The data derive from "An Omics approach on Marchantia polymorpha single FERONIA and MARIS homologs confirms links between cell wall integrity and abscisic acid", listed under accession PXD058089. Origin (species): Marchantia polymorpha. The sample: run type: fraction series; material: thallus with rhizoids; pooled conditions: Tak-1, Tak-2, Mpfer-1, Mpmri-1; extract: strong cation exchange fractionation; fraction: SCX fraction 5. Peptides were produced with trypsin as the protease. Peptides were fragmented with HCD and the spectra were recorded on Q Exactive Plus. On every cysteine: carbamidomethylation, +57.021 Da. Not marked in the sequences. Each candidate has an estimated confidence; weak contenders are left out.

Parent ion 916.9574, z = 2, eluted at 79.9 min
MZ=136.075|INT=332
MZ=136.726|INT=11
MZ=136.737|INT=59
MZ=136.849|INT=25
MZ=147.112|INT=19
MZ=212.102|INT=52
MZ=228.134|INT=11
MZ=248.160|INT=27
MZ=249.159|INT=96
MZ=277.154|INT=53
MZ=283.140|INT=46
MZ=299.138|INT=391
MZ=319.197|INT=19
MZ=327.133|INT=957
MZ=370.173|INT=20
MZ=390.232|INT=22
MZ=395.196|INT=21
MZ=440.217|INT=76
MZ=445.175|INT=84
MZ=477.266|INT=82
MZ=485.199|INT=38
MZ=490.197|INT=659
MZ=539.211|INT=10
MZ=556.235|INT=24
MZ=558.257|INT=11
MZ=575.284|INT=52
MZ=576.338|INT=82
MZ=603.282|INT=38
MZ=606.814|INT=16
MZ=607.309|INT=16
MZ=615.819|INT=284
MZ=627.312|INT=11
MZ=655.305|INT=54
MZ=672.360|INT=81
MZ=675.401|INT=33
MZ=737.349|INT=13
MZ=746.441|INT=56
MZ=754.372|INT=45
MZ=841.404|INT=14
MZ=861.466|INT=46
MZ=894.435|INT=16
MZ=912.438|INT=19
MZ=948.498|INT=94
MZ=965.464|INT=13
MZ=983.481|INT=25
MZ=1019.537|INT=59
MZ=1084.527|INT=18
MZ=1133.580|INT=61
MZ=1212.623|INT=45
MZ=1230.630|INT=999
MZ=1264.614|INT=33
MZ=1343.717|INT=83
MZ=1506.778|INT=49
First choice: YYYLPNASDAVVSAATK
Confidence: near certain, 99%
Chemical formula: C84H125N19O27 | From protein: Mg-protoporphyrin IX chelatase (AXG93_93s1460, A0A176WSA2) | Location: 748-764 | Species: Marchantia polymorpha | Precursor neutral mass: 1831.900 Da | Residues whose order the peaks leave open: none
Identified fragments:
MZ=136.075|INT=332 <immonium Y>
MZ=136.726|INT=11 <?>
MZ=136.737|INT=59 <?>
MZ=136.849|INT=25 <?>
MZ=147.112|INT=19 <y1>
MZ=212.102|INT=52 <internal-PN>
MZ=228.134|INT=11 <?>
MZ=248.160|INT=27 <y2>
MZ=249.159|INT=96 <internal-YL-28>
MZ=277.154|INT=53 <internal-YL>
MZ=283.140|INT=46 <internal-PNA>
MZ=299.138|INT=391 <a2>
MZ=319.197|INT=19 <y3>
MZ=327.133|INT=957 <b2>
MZ=370.173|INT=20 <internal-PNAS>
MZ=390.232|INT=22 <y4>
MZ=395.196|INT=21 <?>
MZ=440.217|INT=76 <internal-YYL>
MZ=445.175|INT=84 <?>
MZ=477.266|INT=82 <y5>
MZ=485.199|INT=38 <internal-PNASD>
MZ=490.197|INT=659 <b3>
MZ=539.211|INT=10 <?>
MZ=556.235|INT=24 <internal-PNASDA>
MZ=558.257|INT=11 <?>
MZ=575.284|INT=52 <a4>
MZ=576.338|INT=82 <y6>
MZ=603.282|INT=38 <b4>
MZ=606.814|INT=16 <y13-18^2+>
MZ=607.309|INT=16 <y13-17^2+>
MZ=615.819|INT=284 <y13^2+>
MZ=627.312|INT=11 <?>
MZ=655.305|INT=54 <?>
MZ=672.360|INT=81 <y14^2+>
MZ=675.401|INT=33 <y7>
MZ=737.349|INT=13 <?>
MZ=746.441|INT=56 <y8>
MZ=754.372|INT=45 <?>
MZ=841.404|INT=14 <?>
MZ=861.466|INT=46 <y9>
MZ=894.435|INT=16 <?>
MZ=912.438|INT=19 <?>
MZ=948.498|INT=94 <y10>
MZ=965.464|INT=13 <?>
MZ=983.481|INT=25 <?>
MZ=1019.537|INT=59 <y11>
MZ=1084.527|INT=18 <?>
MZ=1133.580|INT=61 <y12>
MZ=1212.623|INT=45 <y13-18>
MZ=1230.630|INT=999 <y13>
MZ=1264.614|INT=33 <?>
MZ=1343.717|INT=83 <y14>
MZ=1506.778|INT=49 <y15>